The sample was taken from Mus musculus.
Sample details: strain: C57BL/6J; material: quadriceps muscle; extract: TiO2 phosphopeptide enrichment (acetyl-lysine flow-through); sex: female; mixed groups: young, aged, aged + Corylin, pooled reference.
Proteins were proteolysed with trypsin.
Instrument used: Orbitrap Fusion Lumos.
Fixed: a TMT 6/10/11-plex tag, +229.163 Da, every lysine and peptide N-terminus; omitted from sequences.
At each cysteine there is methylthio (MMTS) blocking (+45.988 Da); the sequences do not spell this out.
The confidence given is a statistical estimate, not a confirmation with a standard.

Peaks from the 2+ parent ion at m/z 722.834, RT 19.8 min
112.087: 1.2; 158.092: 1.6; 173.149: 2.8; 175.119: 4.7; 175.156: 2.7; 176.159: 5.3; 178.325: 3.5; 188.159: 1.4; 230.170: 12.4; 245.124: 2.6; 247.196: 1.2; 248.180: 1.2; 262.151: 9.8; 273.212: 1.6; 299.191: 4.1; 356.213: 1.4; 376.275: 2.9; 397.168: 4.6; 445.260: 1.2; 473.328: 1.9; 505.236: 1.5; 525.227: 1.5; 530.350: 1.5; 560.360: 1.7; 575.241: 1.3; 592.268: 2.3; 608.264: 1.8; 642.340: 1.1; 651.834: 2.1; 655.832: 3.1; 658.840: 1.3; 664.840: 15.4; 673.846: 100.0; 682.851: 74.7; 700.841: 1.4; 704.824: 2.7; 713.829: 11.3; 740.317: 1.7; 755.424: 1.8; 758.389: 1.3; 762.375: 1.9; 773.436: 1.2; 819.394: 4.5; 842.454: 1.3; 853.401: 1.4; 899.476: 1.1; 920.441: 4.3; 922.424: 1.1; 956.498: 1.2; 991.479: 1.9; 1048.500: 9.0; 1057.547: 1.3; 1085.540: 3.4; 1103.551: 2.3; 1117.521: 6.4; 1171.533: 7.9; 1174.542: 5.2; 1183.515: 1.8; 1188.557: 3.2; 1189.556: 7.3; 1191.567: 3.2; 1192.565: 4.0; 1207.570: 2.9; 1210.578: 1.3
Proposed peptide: S[Phospho]GATGGLSGGESR
Certainty: 0.99
Chemical formula: C51[13C]4H95N17[15N]O25P
Species: Mus musculus
Neutral mass: 1443.653 Da
Residues the ladder does not order: G9-E11
Fragment matches: 112.09 R-NH3 immonium, 158.09 y(1)-NH3, 175.12 y(1), 230.17 cleaved tag, 245.12 y(2)-NH3, 262.15 y(2), 356.21 b(2)-H3PO4, 397.17 b(1), 505.24 y(5), 525.23 b(3), 575.24 y(6)-NH3, 592.27 y(6), 608.26 b(4)-H2O, 642.34 b(6)-H3PO4, 673.85 parent-H3PO4++, 713.83 parent-H2O++, 740.32 b(6), 755.42 b(7)-H3PO4, 762.38 y(8), 819.39 y(9), 842.45 b(8)-H3PO4, 853.40 b(7), 899.48 b(9)-H3PO4, 920.44 y(10), 922.42 b(8)-H2O, 956.50 b(10)-H3PO4, 991.48 y(11), 1048.50 y(12), 1085.54 b(11)-H3PO4, 1183.52 b(11)